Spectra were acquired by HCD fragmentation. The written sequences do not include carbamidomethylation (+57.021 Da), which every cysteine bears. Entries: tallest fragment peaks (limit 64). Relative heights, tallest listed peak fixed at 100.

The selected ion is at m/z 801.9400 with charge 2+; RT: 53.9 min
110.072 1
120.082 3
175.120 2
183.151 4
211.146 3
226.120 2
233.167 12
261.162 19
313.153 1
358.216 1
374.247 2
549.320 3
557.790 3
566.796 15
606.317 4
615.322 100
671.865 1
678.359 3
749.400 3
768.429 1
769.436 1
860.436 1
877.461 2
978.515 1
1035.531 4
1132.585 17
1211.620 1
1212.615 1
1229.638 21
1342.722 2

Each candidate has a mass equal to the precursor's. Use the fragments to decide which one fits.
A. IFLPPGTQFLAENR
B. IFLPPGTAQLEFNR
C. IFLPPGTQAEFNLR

Answer: C
How many b and y ions does each candidate match? 13 for A, 13 for B and 15 for C.

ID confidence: 0.99
Annotated peaks:
imm F: 120.082
y1: 175.120
internal LP-CO: 183.151
internal LP: 211.146
a2: 233.167
b2: 261.162
internal FLP: 358.216
b3: 374.247
y4: 549.320
y10-H2O^2+: 557.790
y10^2+: 566.796
y11-H2O^2+: 606.317
y11^2+: 615.322
y12^2+: 671.865
y5: 678.359
y6: 749.400
y7-NH3: 860.436
y7: 877.461
y8: 978.515
y9: 1035.531
y10: 1132.585
y11-H2O: 1211.620
y11-NH3: 1212.615
y11: 1229.638
y12: 1342.722